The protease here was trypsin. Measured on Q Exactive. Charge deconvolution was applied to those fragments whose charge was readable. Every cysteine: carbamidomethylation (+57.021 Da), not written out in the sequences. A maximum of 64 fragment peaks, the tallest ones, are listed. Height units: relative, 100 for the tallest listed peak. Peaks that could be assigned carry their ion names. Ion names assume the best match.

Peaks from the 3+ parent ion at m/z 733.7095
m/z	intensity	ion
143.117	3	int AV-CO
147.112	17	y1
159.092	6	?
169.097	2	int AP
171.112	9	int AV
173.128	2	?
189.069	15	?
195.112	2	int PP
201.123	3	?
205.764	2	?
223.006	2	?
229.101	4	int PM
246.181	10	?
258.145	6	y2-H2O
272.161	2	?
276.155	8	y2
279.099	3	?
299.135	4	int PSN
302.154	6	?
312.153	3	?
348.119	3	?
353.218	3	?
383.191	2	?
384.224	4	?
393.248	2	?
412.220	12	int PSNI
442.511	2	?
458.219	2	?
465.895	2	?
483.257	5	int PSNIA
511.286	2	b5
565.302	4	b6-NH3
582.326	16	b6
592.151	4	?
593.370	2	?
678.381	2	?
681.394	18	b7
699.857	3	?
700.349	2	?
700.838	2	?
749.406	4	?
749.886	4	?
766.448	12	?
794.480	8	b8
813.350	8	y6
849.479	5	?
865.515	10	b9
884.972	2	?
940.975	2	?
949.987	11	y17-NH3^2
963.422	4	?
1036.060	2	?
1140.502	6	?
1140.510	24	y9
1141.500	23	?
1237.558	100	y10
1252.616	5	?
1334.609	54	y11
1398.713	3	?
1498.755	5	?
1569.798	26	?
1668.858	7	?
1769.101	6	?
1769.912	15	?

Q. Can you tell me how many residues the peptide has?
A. It contains 20 residues.

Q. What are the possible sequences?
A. VPSNIAVLAPPPMVYQMDEK 0.99